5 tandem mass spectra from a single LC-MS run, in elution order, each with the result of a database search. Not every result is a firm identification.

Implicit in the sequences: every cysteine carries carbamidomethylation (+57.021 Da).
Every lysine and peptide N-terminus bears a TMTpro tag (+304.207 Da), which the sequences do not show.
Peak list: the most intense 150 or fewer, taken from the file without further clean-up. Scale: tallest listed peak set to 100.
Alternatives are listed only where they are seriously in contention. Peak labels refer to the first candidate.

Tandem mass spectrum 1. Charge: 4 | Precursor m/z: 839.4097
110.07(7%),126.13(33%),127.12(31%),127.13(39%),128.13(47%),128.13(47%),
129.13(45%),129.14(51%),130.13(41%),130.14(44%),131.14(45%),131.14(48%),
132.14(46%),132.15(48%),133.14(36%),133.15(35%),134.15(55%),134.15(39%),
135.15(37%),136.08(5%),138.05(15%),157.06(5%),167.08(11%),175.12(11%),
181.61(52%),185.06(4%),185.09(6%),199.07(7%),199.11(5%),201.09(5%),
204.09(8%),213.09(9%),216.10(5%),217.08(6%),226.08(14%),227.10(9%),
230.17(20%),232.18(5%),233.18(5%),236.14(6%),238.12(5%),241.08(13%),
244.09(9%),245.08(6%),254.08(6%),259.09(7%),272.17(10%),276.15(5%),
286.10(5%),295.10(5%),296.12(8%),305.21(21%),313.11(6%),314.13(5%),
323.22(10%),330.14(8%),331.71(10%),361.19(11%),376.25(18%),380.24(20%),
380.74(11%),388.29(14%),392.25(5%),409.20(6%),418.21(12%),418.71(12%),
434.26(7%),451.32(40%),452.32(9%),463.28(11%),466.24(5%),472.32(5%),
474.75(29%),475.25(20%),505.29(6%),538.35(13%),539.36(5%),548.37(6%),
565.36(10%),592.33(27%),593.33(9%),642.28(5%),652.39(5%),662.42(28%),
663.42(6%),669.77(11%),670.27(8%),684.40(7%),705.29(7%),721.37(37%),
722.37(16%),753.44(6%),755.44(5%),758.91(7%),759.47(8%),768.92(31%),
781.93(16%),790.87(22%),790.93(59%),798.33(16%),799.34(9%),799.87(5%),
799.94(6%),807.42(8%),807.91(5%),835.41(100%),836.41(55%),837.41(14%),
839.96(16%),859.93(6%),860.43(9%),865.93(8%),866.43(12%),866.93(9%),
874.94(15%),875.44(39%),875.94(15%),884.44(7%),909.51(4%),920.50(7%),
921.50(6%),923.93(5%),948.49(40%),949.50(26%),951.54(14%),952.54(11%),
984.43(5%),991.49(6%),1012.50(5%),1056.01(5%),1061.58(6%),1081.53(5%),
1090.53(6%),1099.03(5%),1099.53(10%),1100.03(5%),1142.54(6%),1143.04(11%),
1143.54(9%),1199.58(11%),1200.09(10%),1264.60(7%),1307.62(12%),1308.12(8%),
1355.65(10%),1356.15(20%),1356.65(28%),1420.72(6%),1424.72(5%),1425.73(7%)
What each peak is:
y1 +K 451.32
y2 +S 538.35
y3 +N 652.39
y4 +T 753.44
y6 +PT 951.54
y14++ 923.93
b1 +A 376.25
b2 +S 463.28
b3 +E 592.33
b4 +E 721.37
b5 +N 835.41
b6 +L 948.49
b7 +L 1061.58
y14-H3PO4++ 874.94
a5 807.42
a6 920.50
internal PSADRD 642.28
tag ion 305.21
reporter ion 126.13
reporter ion 127.12
reporter ion 127.13
reporter ion 128.13
reporter ion 128.13
reporter ion 129.13
reporter ion 129.14
reporter ion 130.13
reporter ion 130.14
reporter ion 131.14
reporter ion 131.14
reporter ion 132.14
reporter ion 132.15
reporter ion 133.14
reporter ion 133.15
reporter ion 134.15
reporter ion 134.15
reporter ion 135.15
y1 isotope 452.32
y2 isotope 539.36
b3 isotope 593.33
b4 isotope 722.37
b5 isotope 836.41
b5 2nd isotope 837.41
a6 isotope 921.50
b6 isotope 949.50
y6 isotope 952.54
Ranking:
#1 ASEENLLSSSSVPSADRDSS[Phospho]PTTNSK 55%
#2 ASEENLLSSSSVPS[Phospho]ADRDSSPTTNSK 20%
#3 ASEENLLSSSSVPSADRDS[Phospho]SPTTNSK 15%
The doubt is over which residue is modified.
Neutral mass: 3353.610 Da

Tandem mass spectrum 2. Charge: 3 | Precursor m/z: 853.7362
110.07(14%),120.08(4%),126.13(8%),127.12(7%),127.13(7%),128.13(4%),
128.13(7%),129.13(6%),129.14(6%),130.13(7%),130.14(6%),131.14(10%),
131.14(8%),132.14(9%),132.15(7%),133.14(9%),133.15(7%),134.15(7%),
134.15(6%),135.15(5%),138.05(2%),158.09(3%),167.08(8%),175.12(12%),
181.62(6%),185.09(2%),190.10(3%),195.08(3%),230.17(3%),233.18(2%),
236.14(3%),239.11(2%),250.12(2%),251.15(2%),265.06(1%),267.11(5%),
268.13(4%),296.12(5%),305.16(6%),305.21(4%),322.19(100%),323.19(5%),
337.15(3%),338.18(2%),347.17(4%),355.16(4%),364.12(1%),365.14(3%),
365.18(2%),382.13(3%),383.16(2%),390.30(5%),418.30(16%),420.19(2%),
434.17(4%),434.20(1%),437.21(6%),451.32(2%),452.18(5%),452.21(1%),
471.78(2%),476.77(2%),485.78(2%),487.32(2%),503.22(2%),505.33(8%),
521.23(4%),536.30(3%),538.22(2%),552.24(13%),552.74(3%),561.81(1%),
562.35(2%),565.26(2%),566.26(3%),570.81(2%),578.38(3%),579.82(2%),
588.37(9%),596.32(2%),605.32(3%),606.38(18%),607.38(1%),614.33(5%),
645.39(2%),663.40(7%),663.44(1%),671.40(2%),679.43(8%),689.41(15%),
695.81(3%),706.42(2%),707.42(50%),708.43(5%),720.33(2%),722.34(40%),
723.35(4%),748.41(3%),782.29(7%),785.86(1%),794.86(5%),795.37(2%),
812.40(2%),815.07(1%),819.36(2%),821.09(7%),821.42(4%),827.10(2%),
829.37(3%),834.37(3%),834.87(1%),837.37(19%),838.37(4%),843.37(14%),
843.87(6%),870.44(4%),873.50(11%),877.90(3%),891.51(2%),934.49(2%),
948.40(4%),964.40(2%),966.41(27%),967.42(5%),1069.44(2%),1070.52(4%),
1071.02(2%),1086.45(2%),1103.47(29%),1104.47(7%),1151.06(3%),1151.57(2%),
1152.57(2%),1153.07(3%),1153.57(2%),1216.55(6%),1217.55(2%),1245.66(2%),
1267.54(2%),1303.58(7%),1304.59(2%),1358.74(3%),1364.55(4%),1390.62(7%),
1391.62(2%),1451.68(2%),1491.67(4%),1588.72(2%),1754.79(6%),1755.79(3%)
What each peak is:
y1 +R 175.12
y2 +F 322.19
y3 +D 437.21
y4 +E 566.26
y6 +GV 722.34
y7 +D 837.37
y8 +E 966.41
y9 +H 1103.47
y9++ 552.24
y10 +L 1216.55
y11 +S 1303.58
y12 +S 1390.62
y12++ 695.81
y13 +T 1491.67
y14 +P 1588.72
y14++ 794.86
b1 +L 418.30
b2 +S 505.33
b3 +T 606.38
b4 +T 707.42
y1-NH3 158.09
y2-NH3 305.16
y3-NH3 420.19
y7-H2O 819.36
y8-H2O 948.40
y9-NH3 1086.45
y14-H2O++ 785.86
y15-H3PO4++ 829.37
y16-H3PO4 1754.79
y16-H3PO4++ 877.90
b2-H2O 487.32
b3-H2O 588.37
b4-H2O 689.41
b6-H3PO4 873.50
b10-H3PO4 1245.66
b11-H3PO4 1358.74
b12-H3PO4++ 748.41
b14-H3PO4++ 870.44
b18-H3PO4++ 1070.52
a1 390.30
a3 578.38
a4 679.43
internal HE-CO 239.11
internal LH 251.15
internal PS[Phospho] 265.06
internal HE 267.11
internal SLH 338.18
internal HED-H2O 364.12
internal HED 382.13
imm. H 110.07
imm. F 120.08
tag ion 305.21
reporter ion 126.13
reporter ion 127.12
reporter ion 127.13
reporter ion 128.13
reporter ion 128.13
reporter ion 129.13
reporter ion 129.14
reporter ion 130.13
reporter ion 130.14
reporter ion 131.14
reporter ion 131.14
reporter ion 132.14
reporter ion 132.15
reporter ion 133.14
reporter ion 133.15
reporter ion 134.15
reporter ion 134.15
reporter ion 135.15
y2 isotope 323.19
y9++ isotope 552.74
b3 isotope 607.38
b4 isotope 708.43
y6 isotope 723.35
y14++ isotope 795.37
y7 isotope 838.37
y8 isotope 967.42
b18-H3PO4++ isotope 1071.02
y9 isotope 1104.47
y10 isotope 1217.55
y11 isotope 1304.59
y12 isotope 1391.62
y16-H3PO4 isotope 1755.79
Ranking:
#1 LSTTPS[Phospho]PTSSLHEDGVEDFR 99%
Precursor mass error: +0.2 ppm
Bond coverage: 17 of 19
Neutral mass: 2558.187 Da

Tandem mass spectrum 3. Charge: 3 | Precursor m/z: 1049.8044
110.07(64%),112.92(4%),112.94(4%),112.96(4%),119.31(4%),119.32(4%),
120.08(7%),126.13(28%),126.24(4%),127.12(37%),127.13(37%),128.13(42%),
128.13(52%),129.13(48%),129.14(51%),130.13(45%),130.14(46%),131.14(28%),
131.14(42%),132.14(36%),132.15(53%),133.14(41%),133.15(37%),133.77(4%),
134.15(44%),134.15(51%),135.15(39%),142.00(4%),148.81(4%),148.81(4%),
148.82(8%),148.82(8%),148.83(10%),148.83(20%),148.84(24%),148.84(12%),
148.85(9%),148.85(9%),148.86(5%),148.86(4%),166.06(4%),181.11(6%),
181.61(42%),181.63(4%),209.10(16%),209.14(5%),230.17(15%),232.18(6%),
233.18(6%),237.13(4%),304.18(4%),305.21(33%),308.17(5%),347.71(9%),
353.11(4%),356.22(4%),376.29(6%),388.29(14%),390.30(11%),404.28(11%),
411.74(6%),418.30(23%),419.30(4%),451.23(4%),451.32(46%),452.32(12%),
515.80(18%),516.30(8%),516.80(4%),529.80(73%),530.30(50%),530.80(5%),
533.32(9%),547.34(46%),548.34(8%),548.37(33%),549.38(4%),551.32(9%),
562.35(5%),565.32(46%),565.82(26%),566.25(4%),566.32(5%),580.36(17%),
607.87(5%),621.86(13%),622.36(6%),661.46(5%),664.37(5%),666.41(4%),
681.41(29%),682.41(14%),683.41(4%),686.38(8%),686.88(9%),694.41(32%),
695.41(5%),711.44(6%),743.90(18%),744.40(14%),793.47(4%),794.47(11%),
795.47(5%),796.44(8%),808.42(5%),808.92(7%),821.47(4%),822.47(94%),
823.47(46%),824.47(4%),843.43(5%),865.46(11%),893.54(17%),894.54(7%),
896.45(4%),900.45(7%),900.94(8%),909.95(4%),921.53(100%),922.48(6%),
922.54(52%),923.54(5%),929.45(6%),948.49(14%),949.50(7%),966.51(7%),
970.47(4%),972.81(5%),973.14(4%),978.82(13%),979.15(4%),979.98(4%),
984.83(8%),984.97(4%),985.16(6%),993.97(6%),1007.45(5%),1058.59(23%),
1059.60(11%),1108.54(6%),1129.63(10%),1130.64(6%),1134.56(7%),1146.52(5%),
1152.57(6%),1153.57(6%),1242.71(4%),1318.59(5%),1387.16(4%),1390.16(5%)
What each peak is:
y1 +K 451.32
y2 +E 580.36
y3 +T 681.41
y4 +D 796.44
b1 +I 418.30
b2 +E 547.34
b3 +F 694.41
b4 +Q 822.47
b5 +V 921.53
b6 +H 1058.59
b6++ 529.80
b7 +A 1129.63
b7++ 565.32
b8 +L 1242.71
b8++ 621.86
b9++ +E 686.38
b10++ +D 743.90
b11++ +E 808.42
y2-H2O 562.35
y5-H3PO4 865.46
y6-H3PO4 966.51
y8-H3PO4 1152.57
b13-H3PO4++ 900.45
a1 390.30
a3 666.41
a4 794.47
a5 893.54
internal HA-CO 181.11
internal HA 209.10
internal VH-CO 209.14
internal VH 237.13
internal VHA 308.17
internal HALE 451.23
imm. H 110.07
imm. F 120.08
tag ion 305.21
reporter ion 126.13
reporter ion 127.12
reporter ion 127.13
reporter ion 128.13
reporter ion 128.13
reporter ion 129.13
reporter ion 129.14
reporter ion 130.13
reporter ion 130.14
reporter ion 131.14
reporter ion 131.14
reporter ion 132.14
reporter ion 132.15
reporter ion 133.14
reporter ion 133.15
reporter ion 134.15
reporter ion 134.15
reporter ion 135.15
b1 isotope 419.30
y1 isotope 452.32
b6++ isotope 530.30
b6++ 2nd isotope 530.80
b2 isotope 548.34
b7++ isotope 565.82
b7++ 2nd isotope 566.32
b8++ isotope 622.36
y3 isotope 682.41
y3 2nd isotope 683.41
b9++ isotope 686.88
b3 isotope 695.41
b10++ isotope 744.40
a4 isotope 795.47
b11++ isotope 808.92
b4 isotope 823.47
b4 2nd isotope 824.47
a5 isotope 894.54
b13-H3PO4++ isotope 900.94
b5 isotope 922.54
b5 2nd isotope 923.54
b6 isotope 1059.60
b7 isotope 1130.64
y8-H3PO4 isotope 1153.57
Ranking:
#1 IEFQVHALEDES[Phospho]DGETS[Phospho]DTEK 90%
#2 IEFQVHALEDES[Phospho]DGET[Phospho]SDTEK 10%
The doubt is over which residue is modified.
Precursor mass error: +1.5 ppm
Bond coverage: 15 of 20
Neutral mass: 3146.391 Da

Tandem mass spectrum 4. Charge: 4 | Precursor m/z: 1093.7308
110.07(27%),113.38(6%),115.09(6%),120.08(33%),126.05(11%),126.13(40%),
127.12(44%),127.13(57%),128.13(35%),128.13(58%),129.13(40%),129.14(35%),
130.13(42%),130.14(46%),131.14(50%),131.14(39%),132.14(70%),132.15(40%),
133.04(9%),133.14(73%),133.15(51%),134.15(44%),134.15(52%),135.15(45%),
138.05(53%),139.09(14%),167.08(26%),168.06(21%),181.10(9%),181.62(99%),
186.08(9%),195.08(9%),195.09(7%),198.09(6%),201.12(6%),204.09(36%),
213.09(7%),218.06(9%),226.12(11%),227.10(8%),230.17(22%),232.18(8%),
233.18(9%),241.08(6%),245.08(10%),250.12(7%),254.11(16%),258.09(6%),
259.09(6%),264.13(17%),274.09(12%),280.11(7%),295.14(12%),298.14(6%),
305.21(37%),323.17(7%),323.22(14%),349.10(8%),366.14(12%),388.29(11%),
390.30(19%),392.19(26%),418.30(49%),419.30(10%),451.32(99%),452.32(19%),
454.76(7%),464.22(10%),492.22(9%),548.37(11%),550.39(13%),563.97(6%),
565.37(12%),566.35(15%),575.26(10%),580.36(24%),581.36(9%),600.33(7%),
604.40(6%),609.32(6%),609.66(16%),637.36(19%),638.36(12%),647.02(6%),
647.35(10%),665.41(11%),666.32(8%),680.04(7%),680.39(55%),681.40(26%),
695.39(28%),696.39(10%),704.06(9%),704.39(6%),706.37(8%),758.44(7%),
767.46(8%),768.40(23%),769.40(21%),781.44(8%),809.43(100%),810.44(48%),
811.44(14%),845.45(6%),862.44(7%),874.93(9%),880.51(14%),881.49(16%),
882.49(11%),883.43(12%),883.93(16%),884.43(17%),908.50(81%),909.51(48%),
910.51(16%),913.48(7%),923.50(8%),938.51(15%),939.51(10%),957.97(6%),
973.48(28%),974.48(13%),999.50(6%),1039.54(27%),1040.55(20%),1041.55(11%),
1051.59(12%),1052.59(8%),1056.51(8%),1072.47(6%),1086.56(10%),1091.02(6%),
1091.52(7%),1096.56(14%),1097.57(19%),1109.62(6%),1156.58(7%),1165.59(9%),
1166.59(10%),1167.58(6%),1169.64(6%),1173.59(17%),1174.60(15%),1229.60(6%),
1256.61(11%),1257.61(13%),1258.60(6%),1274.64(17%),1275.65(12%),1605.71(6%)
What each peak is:
y1 +K 451.32
y2 +D 566.35
y3 +E 695.39
y5 +YD 973.48
y6 +L 1086.56
y7 +S 1173.59
y8 +T 1274.64
y13++ 883.43
b1 +I 418.30
b2 +F 565.37
b3 +D 680.39
b4 +E 809.43
b5 +V 908.50
b6 +M 1039.54
b7 +G 1096.56
b11 1605.71
y8-NH3 1257.61
a1 390.30
a4 781.44
a5 880.51
internal GH 195.09
internal SL 201.12
internal GC 218.06
internal PQ 226.12
internal PE 227.10
internal DE 245.08
internal PEA 298.14
internal PPQ 323.17
internal MGC 349.10
internal PEAGH 492.22
imm. H 110.07
imm. F 120.08
imm. C(cam) 133.04
tag ion 305.21
reporter ion 126.13
reporter ion 127.12
reporter ion 127.13
reporter ion 128.13
reporter ion 128.13
reporter ion 129.13
reporter ion 129.14
reporter ion 130.13
reporter ion 130.14
reporter ion 131.14
reporter ion 131.14
reporter ion 132.14
reporter ion 132.15
reporter ion 133.14
reporter ion 133.15
reporter ion 134.15
reporter ion 134.15
reporter ion 135.15
b1 isotope 419.30
y1 isotope 452.32
b3 isotope 681.40
y3 isotope 696.39
b4 isotope 810.44
b4 2nd isotope 811.44
y13++ isotope 883.93
y13++ 2nd isotope 884.43
b5 isotope 909.51
b5 2nd isotope 910.51
y5 isotope 974.48
b6 isotope 1040.55
b6 2nd isotope 1041.55
y7 isotope 1174.60
y8 isotope 1275.65
Ranking:
#1 IFDEVMGCFSDS[Phospho]PPQS[Phospho]PTFPEAGHTSLYDEDK 55%
#2 IFDEVMGCFS[Phospho]DS[Phospho]PPQSPTFPEAGHTSLYDEDK 15%
#3 IFDEVMGCFS[Phospho]DSPPQS[Phospho]PTFPEAGHTSLYDEDK 15%
#4 IFDEVMGCFSDSPPQS[Phospho]PT[Phospho]FPEAGHTSLYDEDK 5%
The doubt is over which residue is modified.
Neutral mass: 4370.894 Da

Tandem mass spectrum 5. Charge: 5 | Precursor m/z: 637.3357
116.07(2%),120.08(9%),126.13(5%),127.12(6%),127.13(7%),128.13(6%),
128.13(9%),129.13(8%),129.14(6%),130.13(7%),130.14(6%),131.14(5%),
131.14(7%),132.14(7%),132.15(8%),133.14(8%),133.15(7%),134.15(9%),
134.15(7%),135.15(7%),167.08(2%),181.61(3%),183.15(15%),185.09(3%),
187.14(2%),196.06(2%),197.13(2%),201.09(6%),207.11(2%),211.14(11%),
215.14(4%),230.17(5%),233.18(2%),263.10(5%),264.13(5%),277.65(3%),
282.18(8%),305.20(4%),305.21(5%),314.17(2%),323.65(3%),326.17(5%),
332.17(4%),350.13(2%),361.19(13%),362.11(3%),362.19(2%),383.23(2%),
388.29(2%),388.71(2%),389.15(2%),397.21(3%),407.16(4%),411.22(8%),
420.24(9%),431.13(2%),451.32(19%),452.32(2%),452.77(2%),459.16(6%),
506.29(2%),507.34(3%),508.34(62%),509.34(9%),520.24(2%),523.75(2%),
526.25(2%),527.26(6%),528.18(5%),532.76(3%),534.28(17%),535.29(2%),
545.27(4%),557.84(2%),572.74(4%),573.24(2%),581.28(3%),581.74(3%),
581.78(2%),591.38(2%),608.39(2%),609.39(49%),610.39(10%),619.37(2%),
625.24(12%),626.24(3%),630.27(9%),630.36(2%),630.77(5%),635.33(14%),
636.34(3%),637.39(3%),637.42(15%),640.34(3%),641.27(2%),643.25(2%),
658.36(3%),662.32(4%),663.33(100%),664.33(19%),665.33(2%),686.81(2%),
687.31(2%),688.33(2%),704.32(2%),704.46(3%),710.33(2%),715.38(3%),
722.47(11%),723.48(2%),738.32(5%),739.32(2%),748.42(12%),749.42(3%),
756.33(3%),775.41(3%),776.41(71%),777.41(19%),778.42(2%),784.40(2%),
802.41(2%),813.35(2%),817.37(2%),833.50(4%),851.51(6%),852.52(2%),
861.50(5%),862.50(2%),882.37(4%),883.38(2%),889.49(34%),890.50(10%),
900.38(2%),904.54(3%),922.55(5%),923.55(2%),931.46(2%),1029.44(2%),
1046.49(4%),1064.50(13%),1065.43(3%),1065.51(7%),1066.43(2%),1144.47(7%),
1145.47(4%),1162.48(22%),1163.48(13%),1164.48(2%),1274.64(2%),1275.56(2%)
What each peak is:
y1 +K 451.32
y2 +G 508.34
y3 +T 609.39
y3++ 305.20
y4 +L 722.47
y5 +E 851.51
y6 +A 922.55
b1 +D 420.24
b2 +N 534.28
b3 +E 663.33
b4 +L 776.41
b5 +L 889.49
y3-H2O 591.38
y4-H2O 704.46
y5-H2O 833.50
y6-H2O 904.54
y6-H2O++ 452.77
y8-H2O++ 557.84
a2 506.29
a3 635.33
a4 748.42
a5 861.50
internal PS-H2O 167.08
internal LP-CO 183.15
internal PS 185.09
internal LT-CO 187.14
internal LT-H2O 197.13
internal AE 201.09
internal LP 211.14
internal LT 215.14
internal FD 263.10
internal PLA 282.18
internal LAE 314.17
internal DPL 326.17
internal SFD 350.13
internal PPS[Phospho] 362.11
internal DPLA 397.21
internal GSFD 407.16
internal PLAE 411.22
internal PPPS[Phospho] 459.16
internal PPPS[Phospho]PS 643.25
imm. F 120.08
tag ion 305.21
reporter ion 126.13
reporter ion 127.12
reporter ion 127.13
reporter ion 128.13
reporter ion 128.13
reporter ion 129.13
reporter ion 129.14
reporter ion 130.13
reporter ion 130.14
reporter ion 131.14
reporter ion 131.14
reporter ion 132.14
reporter ion 132.15
reporter ion 133.14
reporter ion 133.15
reporter ion 134.15
reporter ion 134.15
reporter ion 135.15
y1 isotope 452.32
y2 isotope 509.34
b2 isotope 535.29
y3 isotope 610.39
a3 isotope 636.34
b3 isotope 664.33
b3 2nd isotope 665.33
y4 isotope 723.48
a4 isotope 749.42
b4 isotope 777.41
b4 2nd isotope 778.42
y5 isotope 852.52
a5 isotope 862.50
b5 isotope 890.50
y6 isotope 923.55
Ranking:
#1 DNELLPPPS[Phospho]PSLGSFDPLAELTGK 65%
#2 DNELLPPPSPS[Phospho]LGSFDPLAELTGK 15%
#3 DNELLPPPSPSLGS[Phospho]FDPLAELTGK 10%
The doubt is over which residue is modified.
Neutral mass: 3181.642 Da

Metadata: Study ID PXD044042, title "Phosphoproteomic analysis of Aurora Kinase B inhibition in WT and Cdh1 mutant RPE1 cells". Species of origin: Homo sapiens. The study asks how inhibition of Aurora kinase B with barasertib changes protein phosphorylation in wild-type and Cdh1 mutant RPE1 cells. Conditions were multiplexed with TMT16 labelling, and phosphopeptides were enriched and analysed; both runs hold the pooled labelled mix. Conditions of this sample: strain: RPE1; material: cells; tmt mix: wild type and Cdh1 mutant, barasertib and untreated. Proteins were digested with trypsin. Instrument = Orbitrap Eclipse; fragmentation = HCD.